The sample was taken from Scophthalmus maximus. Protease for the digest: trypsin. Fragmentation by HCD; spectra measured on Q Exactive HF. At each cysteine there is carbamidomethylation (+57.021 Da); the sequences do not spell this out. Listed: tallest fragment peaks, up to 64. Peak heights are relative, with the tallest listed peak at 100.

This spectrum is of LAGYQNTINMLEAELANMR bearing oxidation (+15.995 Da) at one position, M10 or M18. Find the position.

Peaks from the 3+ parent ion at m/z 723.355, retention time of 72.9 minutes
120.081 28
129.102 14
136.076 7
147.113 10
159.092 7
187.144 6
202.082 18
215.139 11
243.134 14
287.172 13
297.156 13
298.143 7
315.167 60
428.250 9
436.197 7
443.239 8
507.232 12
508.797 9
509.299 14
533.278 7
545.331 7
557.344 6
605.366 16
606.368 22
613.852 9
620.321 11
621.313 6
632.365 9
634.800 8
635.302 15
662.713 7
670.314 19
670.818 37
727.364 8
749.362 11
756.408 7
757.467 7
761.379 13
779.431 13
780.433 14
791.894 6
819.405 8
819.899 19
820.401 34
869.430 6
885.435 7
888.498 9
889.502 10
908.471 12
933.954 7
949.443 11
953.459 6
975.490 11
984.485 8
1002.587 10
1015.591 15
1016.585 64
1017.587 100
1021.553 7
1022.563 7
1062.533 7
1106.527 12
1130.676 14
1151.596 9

Site: M18. Peptide: LAGYQNTINMLEAELANM(ox)R. For y4 at 507.232, y7 at 820.401 and b10 at 1106.527, M18 gives a match and placement on M10 gives none.

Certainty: almost certain, 99%
Fragment ions:
* 820.40 = y7
* 761.38 = y13^2
* 507.23 = y4
* 1106.53 = b10
* 749.36 = y6
* 975.49 = b9
* 620.32 = y5
* 949.44 = y8
* 443.24 = y4-CH4SO
* 136.08 = Imm-Y
* 533.28 = b5
* 436.20 = y3
* 1062.53 = y9